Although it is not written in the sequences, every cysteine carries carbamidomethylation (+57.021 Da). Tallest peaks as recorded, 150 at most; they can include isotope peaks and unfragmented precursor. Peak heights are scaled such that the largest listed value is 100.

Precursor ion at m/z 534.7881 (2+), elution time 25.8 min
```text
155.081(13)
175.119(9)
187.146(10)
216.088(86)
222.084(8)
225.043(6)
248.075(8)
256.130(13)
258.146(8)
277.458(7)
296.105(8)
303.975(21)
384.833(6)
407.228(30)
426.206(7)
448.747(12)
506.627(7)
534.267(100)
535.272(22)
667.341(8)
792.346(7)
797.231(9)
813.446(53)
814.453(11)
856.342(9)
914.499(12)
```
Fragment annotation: 155.08 -> b2+, 256.13 -> b3+, 258.15 -> y2-NH3+, 407.23 -> y7++, 448.75 -> y8-H2O++, 667.34 -> int. PQEAIQ, 813.45 -> y7+, 814.45 -> y7+ isotope, 914.50 -> y8+
Best match: GPTPQEAIQK (60%)

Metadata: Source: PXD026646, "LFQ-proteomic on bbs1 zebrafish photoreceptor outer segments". Material from Danio rerio was analysed. Conditions of this sample: material: photoreceptor outer segments (retina); genotype: bbs1 knockout; time: adult, 5 months; extract: sucrose gradient enriched outer segments. Protease for the digest: trypsin. Note that the data were acquired on Q Exactive HF with HCD fragmentation.